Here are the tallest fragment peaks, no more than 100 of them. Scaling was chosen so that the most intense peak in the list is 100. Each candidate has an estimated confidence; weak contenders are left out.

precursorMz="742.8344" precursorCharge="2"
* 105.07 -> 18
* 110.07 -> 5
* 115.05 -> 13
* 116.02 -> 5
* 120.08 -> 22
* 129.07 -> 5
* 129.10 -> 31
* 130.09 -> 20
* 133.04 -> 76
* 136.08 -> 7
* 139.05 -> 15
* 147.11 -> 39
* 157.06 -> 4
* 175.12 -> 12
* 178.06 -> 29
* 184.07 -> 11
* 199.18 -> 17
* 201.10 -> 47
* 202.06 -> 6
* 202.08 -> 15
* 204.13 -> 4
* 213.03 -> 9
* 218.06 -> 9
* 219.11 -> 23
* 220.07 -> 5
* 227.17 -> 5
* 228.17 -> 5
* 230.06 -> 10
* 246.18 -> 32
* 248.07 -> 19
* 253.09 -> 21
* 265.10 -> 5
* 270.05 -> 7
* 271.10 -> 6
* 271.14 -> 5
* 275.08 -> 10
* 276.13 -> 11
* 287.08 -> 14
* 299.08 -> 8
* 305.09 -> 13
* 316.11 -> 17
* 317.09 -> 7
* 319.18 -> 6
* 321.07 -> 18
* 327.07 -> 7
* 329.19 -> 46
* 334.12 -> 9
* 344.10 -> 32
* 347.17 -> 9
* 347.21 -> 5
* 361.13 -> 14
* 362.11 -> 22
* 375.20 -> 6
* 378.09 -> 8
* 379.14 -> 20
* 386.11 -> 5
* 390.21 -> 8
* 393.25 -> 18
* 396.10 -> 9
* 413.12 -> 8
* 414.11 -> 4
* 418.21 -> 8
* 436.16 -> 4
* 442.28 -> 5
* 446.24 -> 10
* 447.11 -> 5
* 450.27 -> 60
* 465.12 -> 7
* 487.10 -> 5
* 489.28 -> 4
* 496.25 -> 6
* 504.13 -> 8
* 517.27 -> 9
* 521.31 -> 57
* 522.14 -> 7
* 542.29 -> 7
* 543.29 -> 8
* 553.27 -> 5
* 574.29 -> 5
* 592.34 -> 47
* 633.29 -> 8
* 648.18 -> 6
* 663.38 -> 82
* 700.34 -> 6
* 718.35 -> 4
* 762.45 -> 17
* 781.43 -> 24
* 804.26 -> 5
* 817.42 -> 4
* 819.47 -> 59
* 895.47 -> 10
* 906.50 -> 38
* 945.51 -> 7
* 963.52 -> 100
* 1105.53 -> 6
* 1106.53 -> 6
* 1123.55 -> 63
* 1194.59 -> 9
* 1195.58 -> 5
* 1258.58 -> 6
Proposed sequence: GGSC[Carbamidomethyl]C[Carbamidomethyl]GSGVAAAGFVK
Estimated probability: 0.99
Mods: carbamidomethylation on C4 and carbamidomethylation on C5
Chemical formula: C60H97N19O21S2
Calculated monoisotopic mass: 1483.6548 Da
Share of listed intensity explained: 65%
Bonds covered: 14 of 15
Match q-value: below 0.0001
Measured neutral mass: 1483.654 Da
Assigned peaks: 147.11 (y1); 246.18 (y2); 393.25 (y3); 450.27 (y4); 521.31 (y5); 592.34 (y6); 663.38 (y7); 762.45 (y8); 819.47 (y9); 906.50 (y10); 963.52 (y11); 1123.55 (y12); 115.05 (b2); 202.08 (b3); 362.11 (b4); 522.14 (b5); 129.10 (y1-H2O); 130.09 (y1-NH3); 228.17 (y2-H2O); 945.51 (y11-H2O); 1105.53 (y12-H2O); 1106.53 (y12-NH3); 553.27 (y12-H2O^2); 633.29 (y13-H2O^2); 184.07 (b3-H2O); 344.10 (b4-H2O); 504.13 (b5-H2O); 648.18 (b7-H2O); 334.12 (a4); 129.07 (int(AG)); 218.06 (int(C[Carbamidomethyl]G)); 220.07 (int(SC[Carbamidomethyl]-CO)); 230.06 (int(SC[Carbamidomethyl]-H2O)); 248.07 (int(SC[Carbamidomethyl])); 271.14 (int(AAAG)); 276.13 (int(AGF)); 287.08 (int(GSC[Carbamidomethyl]-H2O)); 305.09 (int(GSC[Carbamidomethyl])); 321.07 (int(C[Carbamidomethyl]C[Carbamidomethyl])); 347.17 (int(AAGF)); 375.20 (int(AGFV)); 378.09 (int(C[Carbamidomethyl]C[Carbamidomethyl]G)); 465.12 (int(GSC[Carbamidomethyl]C[Carbamidomethyl])); 120.08 (immonium F); 133.04 (immonium C(cam))

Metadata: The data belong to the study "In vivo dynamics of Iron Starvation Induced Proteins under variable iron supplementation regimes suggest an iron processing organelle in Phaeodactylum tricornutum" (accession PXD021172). Organism: Phaeodactylum tricornutum. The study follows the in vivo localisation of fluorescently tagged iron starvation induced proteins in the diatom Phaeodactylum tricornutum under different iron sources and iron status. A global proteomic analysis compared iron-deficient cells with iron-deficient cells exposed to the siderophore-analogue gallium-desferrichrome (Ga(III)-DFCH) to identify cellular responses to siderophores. The enzyme used for digestion was trypsin. Mass spectrometer used: Q Exactive Plus.